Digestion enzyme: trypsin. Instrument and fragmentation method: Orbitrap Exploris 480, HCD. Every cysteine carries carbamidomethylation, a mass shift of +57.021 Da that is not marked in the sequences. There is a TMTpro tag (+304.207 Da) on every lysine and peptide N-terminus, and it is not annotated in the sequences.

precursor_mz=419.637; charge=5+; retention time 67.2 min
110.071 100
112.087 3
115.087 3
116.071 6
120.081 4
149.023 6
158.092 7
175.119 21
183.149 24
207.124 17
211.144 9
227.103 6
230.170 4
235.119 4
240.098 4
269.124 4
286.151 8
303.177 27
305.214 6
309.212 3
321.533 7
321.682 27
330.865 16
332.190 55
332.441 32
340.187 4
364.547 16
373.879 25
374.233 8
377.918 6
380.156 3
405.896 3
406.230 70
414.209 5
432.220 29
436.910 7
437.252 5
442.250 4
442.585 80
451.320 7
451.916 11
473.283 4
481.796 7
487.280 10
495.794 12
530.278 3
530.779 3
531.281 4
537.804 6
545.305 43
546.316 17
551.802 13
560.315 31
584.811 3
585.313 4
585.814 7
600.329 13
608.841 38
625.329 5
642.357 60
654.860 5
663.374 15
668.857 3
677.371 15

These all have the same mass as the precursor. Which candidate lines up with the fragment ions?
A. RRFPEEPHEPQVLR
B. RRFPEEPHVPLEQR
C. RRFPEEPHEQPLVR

B, peptide RRFPEEPHVPLEQR. Compare the matched b and y ions: 10 for A, 15 for B and 10 for C.

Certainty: confident
Fragment annotation: 110.07 is immonium H, 112.09 is immonium R-NH3, 120.08 is immonium F, 158.09 is y1-NH3, 175.12 is y1, 183.15 is PL-CO internal, 207.12 is PH-CO internal, 211.14 is PL internal, 227.10 is PE internal, 235.12 is PH internal, 286.15 is y2-NH3, 303.18 is y2, 305.21 is cleaved tag, 309.21 is b2++, 321.68 is y5++, 330.87 is b5+++, 340.19 is PLE internal, 373.88 is b6+++, 374.23 is b3-NH3++, 406.23 is b7+++, 414.21 is y3-H2O, 432.22 is y3, 451.92 is b8+++, 487.28 is b5-NH3++, 495.79 is b5++, 545.31 is y4, 551.80 is b6-NH3++, 560.32 is b6++, 600.33 is b7-NH3++, 608.84 is b7++, 625.33 is y5-NH3, 642.36 is y5, 668.86 is b8-NH3++, 677.37 is b8++